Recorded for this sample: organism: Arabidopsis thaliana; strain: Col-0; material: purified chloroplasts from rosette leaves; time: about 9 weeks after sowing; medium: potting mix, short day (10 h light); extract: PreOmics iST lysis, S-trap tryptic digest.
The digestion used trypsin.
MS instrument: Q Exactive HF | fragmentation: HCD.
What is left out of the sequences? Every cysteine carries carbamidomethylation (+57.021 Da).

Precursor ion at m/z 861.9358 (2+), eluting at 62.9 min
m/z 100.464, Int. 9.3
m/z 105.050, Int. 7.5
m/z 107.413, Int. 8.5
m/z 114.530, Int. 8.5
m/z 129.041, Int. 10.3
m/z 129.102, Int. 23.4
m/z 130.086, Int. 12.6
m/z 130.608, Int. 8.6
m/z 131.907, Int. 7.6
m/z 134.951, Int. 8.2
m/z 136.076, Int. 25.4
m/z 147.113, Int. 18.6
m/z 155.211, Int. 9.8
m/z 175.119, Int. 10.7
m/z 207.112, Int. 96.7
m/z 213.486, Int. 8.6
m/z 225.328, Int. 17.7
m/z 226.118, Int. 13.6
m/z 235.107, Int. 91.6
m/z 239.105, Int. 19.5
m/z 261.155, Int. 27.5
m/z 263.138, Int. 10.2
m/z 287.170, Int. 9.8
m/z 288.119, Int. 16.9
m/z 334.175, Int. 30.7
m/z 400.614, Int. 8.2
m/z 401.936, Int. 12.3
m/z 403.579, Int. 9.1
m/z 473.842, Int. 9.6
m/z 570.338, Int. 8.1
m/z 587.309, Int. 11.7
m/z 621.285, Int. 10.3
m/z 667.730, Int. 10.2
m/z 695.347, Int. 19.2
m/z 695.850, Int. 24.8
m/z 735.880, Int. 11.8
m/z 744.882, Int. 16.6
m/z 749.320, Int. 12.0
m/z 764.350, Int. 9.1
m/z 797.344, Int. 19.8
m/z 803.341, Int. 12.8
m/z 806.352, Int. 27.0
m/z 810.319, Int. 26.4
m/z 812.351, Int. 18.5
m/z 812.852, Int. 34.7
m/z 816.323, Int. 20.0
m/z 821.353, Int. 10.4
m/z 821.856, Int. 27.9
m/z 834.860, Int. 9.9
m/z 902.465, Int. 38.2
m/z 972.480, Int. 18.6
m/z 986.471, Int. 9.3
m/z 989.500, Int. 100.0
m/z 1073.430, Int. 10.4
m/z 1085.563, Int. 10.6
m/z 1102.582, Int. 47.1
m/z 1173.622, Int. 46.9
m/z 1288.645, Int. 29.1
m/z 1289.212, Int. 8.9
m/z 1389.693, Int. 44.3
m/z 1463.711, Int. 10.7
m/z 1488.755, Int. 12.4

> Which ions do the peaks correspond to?
147.113 y1 +K
261.155 y2 +N
902.465 y8
989.500 y9 +S
1102.582 y10 +L
1173.622 y11 +A
587.309 y11++
1288.645 y12 +D
1389.693 y13 +T
695.347 y13++
1488.755 y14 +V
744.882 y14++
235.107 b2 +AY
334.175 b3 +V
621.285 b6 +TDA
129.102 y1-H2O
130.086 y1-NH3
972.480 y9-NH3
1085.563 y10-NH3
735.880 y14-H2O++
207.112 a2
263.138 int YV
288.119 int TDA
136.076 Imm-Y
695.850 y13++ 13C

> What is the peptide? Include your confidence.
#1 AYVTDALSGGRLEENK, almost certain, 99%

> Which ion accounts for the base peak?
Ion y9 is the peak at m/z 989.500: the last 9 residues (SGGRLEENK), charge 1+.